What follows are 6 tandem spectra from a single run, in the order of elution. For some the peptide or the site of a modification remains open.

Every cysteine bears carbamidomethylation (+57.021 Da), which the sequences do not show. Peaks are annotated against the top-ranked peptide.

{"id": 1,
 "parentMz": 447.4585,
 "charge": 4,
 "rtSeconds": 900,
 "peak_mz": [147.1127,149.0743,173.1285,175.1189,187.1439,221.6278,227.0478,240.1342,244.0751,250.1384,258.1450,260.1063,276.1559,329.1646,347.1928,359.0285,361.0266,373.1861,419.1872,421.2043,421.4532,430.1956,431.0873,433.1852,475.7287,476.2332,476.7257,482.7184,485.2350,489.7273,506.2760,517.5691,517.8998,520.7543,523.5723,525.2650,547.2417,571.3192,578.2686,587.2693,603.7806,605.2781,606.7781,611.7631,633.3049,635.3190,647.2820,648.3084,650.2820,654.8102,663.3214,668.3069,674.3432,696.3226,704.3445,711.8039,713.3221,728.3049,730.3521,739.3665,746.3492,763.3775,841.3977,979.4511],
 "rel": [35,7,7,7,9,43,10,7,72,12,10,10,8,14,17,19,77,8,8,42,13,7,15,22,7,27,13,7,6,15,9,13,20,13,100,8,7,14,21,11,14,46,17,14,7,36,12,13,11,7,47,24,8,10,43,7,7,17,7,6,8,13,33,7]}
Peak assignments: nothing assigned
First choice: no reliable match

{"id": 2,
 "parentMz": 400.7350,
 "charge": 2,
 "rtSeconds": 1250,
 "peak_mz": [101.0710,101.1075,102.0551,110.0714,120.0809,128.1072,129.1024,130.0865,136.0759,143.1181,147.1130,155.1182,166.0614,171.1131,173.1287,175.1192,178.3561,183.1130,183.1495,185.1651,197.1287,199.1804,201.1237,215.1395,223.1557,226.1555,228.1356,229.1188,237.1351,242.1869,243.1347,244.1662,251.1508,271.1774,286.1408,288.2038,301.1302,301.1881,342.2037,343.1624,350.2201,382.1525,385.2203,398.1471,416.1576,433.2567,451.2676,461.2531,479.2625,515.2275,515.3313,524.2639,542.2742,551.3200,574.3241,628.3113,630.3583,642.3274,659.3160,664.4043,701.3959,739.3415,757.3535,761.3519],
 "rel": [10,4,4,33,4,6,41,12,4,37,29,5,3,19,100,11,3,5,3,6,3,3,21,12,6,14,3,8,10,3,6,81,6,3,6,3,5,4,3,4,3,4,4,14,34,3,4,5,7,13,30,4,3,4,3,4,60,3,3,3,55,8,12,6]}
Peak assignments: [(175.1192, "y1 +R"), (288.2038, "y2 +L"), (515.3313, "y4 +IN"), (630.3583, "y5 +D"), (701.3959, "y6 +A"), (171.1131, "b2 +VA"), (286.1408, "b3 +D"), (271.1774, "y2-NH3"), (385.2203, "y3-NH3"), (143.1181, "a2"), (343.1624, "int(DIN)")]
First choice: VADINLR - more likely than not

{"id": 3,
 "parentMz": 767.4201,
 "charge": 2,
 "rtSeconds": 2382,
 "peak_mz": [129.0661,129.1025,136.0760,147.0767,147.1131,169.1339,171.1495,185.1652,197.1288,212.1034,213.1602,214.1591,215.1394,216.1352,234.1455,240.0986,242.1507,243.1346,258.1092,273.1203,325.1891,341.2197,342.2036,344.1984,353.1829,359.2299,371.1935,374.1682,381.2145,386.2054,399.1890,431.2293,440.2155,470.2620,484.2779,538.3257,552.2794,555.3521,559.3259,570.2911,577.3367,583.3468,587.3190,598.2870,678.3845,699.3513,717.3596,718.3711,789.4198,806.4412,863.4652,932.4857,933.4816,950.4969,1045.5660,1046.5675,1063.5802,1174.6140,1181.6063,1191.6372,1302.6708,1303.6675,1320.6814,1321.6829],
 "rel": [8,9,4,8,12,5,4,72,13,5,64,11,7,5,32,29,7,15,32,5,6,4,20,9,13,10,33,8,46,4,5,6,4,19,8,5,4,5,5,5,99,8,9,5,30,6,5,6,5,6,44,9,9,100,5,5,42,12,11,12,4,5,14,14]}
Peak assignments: nothing assigned
First choice: not identified
Some peaks fit a peptide that may have been co-isolated: VLEQLSGQTPVFSK (2+), giving y1 147.1131, b2 213.1602, y2 234.1455, b3 342.2036, y3 381.2145, b4 470.2620, y5 577.3367, b5 583.3468, y6 678.3845, y7 806.4412, y8 863.4652, y9 950.4969, y10 1063.5802, y11 1191.6372, y12 1320.6814

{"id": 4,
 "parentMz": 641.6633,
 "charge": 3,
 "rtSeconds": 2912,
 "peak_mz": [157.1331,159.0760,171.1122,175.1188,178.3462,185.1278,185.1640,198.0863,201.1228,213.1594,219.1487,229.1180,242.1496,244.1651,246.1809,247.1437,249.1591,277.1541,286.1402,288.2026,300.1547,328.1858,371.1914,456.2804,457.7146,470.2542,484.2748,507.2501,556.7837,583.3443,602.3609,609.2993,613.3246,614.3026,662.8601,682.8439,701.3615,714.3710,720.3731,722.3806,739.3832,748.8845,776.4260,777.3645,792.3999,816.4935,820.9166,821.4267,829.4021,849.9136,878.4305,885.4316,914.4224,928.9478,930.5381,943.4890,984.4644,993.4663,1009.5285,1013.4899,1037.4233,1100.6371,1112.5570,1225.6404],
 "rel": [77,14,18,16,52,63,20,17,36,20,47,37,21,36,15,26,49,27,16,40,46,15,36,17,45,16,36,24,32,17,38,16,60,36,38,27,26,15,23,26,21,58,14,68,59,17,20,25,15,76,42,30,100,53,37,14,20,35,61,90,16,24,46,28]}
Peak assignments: [(300.1547, "y5^2"), (242.1496, "b2 +LQ"), (371.1914, "b3 +E"), (484.2748, "b4 +L"), (456.2804, "a4")]
First choice: LQELNQGSLNQVPSHMK - about even

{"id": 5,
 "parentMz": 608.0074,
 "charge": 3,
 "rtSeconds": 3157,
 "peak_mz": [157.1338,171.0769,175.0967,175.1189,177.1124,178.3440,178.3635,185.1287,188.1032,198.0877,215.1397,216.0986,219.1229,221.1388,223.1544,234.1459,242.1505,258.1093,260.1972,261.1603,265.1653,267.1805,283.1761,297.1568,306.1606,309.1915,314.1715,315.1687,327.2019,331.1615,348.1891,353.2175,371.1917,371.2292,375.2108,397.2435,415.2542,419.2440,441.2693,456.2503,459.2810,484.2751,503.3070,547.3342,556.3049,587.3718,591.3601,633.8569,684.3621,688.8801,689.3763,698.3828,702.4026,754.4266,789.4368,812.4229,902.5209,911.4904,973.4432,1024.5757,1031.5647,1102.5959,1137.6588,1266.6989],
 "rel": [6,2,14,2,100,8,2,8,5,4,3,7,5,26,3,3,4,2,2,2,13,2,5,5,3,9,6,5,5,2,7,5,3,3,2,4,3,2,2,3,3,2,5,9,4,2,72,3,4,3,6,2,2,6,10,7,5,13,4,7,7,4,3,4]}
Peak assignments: nothing assigned
First choice: unknown

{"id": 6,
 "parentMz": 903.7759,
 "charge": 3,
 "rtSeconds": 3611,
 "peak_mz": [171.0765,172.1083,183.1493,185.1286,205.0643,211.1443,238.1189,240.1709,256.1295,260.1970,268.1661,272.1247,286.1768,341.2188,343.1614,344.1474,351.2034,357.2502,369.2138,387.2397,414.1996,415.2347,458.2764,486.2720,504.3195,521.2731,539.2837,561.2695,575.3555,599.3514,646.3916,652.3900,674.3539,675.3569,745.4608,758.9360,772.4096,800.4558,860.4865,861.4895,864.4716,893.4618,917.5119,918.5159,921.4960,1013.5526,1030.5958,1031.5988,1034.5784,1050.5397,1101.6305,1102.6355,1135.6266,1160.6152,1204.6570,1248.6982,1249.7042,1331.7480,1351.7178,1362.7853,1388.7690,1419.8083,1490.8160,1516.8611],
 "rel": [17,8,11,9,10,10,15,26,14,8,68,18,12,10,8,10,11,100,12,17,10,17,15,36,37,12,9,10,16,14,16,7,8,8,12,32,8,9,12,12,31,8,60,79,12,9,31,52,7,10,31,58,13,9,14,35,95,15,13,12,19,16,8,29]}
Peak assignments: [(652.3900, "y6"), (864.4716, "y8 +PD"), (1050.5397, "y10 +AD"), (185.1286, "b2 +AI"), (286.1768, "b3 +T"), (268.1661, "b3-H2O")]
First choice: AITLPGEGEIMDMMAVADPDAVHAVR - about even
Probably co-isolated: TSTPGIFAIGDVAAFPLK (2+), giving y2 260.1970, y3 357.2502, y4 504.3195, y5 575.3555, y6 646.3916, y7 745.4608, y8 860.4865, y9 917.5119, y10 1030.5958, y11 1101.6305, y12 1248.6982

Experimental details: The biological material was derived from Arabidopsis thaliana. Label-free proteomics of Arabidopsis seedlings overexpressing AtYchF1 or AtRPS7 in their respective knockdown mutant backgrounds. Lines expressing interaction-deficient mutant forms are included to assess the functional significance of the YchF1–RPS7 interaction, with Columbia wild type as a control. Digestion was done with trypsin. The spectra come from Orbitrap Fusion Lumos, and fragmentation was by HCD.